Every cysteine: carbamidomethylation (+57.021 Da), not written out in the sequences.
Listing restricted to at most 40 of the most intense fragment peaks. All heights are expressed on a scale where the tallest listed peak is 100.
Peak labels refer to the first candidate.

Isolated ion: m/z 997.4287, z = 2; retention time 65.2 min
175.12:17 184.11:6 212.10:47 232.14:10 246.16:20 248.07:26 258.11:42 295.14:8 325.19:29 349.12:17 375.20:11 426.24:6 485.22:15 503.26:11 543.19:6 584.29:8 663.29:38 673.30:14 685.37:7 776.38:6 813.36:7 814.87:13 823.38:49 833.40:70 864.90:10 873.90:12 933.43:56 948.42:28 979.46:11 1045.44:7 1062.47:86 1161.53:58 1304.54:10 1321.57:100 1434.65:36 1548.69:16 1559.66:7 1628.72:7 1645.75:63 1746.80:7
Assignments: 1321.57 y11, 1062.47 y9, 833.40 y7, 1645.75 y14, 1161.53 y10, 823.38 y14++, 212.10 int. PN, 258.11 int. QE, 663.29 y5, 1434.65 y12, 325.19 int. PNL, 948.42 y8, 248.07 b2, 246.16 y2, 175.12 y1, 349.12 b3, 1548.69 y13, 485.22 int. PNLC, 673.30 b6, 814.87 y14-NH3++, 873.90 y15++, 503.26 y4, 375.20 y3, 1304.54 y11-NH3, 864.90 y15-H2O++, 584.29 int. PNLCV, 1746.80 y15, 1628.72 y14-NH3, 1045.44 y9-NH3, 184.11 int. PN-CO, 426.24 int. TPNL, 776.38 y6, 543.19 b5-NH3
Putative peptide: SCTPNLCVNDGICQEAR, very strong, 99%
Modifications: only the fixed ones | Molecular formula: C77H128N26O30S3 | Precursor error: -1.2 ppm | Explained intensity: 89% | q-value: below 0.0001 | Measured neutral mass: 1992.843 Da

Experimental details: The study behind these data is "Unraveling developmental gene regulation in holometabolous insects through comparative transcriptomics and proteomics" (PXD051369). Source organism: Bombyx mori. Conditions of this sample: material: whole animal; time: pupa, day 3 post-pupation; stage: pupa. Digestion of the proteins employed trypsin. Spectra from Orbitrap Exploris 480, fragmentation method HCD.